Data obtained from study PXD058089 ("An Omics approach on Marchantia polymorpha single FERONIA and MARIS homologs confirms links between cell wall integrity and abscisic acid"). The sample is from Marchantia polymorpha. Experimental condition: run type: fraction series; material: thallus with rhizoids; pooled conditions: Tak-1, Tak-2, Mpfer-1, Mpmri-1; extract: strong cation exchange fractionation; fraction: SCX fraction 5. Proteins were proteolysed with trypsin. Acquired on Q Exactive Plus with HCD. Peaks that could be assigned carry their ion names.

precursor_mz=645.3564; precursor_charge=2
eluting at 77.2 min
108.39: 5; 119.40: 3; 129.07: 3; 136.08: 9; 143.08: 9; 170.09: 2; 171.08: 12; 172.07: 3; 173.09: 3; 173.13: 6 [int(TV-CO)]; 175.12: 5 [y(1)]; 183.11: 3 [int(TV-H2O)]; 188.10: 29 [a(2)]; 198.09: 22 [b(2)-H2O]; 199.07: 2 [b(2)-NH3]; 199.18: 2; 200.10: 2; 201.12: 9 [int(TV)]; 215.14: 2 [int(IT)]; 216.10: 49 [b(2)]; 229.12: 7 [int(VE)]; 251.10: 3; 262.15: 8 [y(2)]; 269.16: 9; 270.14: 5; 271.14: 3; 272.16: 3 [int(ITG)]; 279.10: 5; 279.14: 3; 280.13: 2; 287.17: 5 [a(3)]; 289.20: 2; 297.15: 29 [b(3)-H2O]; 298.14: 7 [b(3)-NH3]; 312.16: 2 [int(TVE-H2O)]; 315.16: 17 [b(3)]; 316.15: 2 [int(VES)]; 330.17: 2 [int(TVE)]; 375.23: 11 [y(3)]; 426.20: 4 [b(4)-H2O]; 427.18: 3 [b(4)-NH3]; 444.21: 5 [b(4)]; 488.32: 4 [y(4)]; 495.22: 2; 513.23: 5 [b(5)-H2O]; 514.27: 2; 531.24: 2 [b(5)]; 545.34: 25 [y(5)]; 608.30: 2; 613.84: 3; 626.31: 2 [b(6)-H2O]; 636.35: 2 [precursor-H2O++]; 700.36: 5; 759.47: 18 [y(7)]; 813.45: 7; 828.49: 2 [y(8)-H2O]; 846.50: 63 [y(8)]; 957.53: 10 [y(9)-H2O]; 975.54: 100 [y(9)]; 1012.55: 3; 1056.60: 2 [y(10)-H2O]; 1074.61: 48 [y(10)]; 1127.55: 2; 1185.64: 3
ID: NTVESITGIISR
Confidence: very high, 99%
Monoisotopic mass: 1288.6987 Da | Error: -0.3 ppm | Explained intensity: 82% | Bond coverage: 9 of 11 | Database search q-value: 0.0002 | Observed mass: 1288.698 Da | Residues the ladder does not order: N1-T2, I6-T7